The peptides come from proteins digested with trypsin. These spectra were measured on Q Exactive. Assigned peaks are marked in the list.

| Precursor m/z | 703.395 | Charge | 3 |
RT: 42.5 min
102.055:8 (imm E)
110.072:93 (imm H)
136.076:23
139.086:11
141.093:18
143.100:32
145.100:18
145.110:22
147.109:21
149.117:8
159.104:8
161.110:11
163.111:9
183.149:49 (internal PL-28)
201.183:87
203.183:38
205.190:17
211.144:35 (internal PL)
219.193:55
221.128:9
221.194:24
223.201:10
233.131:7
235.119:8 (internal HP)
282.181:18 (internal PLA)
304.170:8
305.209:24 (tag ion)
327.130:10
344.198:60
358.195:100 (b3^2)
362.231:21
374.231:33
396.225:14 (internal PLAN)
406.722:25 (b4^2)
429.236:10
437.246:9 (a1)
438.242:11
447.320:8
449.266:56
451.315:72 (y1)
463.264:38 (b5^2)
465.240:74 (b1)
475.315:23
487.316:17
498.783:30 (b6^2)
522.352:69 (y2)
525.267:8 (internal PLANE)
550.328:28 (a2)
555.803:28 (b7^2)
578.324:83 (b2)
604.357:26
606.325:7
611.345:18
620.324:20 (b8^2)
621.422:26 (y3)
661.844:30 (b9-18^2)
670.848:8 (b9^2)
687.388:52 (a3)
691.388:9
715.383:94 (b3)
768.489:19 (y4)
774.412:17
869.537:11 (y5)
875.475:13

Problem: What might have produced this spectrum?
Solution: [+304.2054]-C[+57.0215]LHPLANETFVAK[+304.2054], near certain, 99%

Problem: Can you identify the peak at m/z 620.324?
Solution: Ion: b8^2. m/z: 620.324. Corresponds to the first 8 residues (CLHPLANE), charge 2+.

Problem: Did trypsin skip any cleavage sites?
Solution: No.

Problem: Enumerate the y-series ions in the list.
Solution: y1, y2, y3, y4 and y5.